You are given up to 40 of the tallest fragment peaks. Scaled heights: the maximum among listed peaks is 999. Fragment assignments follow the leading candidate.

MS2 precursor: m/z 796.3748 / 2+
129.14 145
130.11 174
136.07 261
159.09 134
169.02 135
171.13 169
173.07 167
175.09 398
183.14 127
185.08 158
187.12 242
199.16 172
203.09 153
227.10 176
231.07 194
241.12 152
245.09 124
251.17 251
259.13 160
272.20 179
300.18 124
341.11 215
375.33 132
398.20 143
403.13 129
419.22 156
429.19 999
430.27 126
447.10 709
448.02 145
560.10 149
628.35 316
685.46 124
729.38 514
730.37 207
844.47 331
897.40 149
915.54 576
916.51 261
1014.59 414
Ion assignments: a2 171.13 | y1 175.09 | b2 199.16 | a4 419.22 | b4-H2O 429.19 | b4 447.10 | b4 M+1 448.02 | y5 628.35 | y6 729.38 | y7 844.47 | y8 915.54 | y8 M+1 916.51 | y9 1014.59
Candidate peptides:
  (-nh3)-QSFTMVADTPENLR, probability 0.99
Modified residues: ammonia loss on the N-terminus
Matched intensity: 54%
Bonds covered: 8 of 13
Protein: LIM and SH3 domain protein 1 (Lasp1, Q61792)
Residues: 60-73
Species: Mus musculus

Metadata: The sample material stems from Mus musculus. Which instrument? Orbitrap Fusion Lumos. Fragment masses are of low resolution, good to about 0.5 m/z.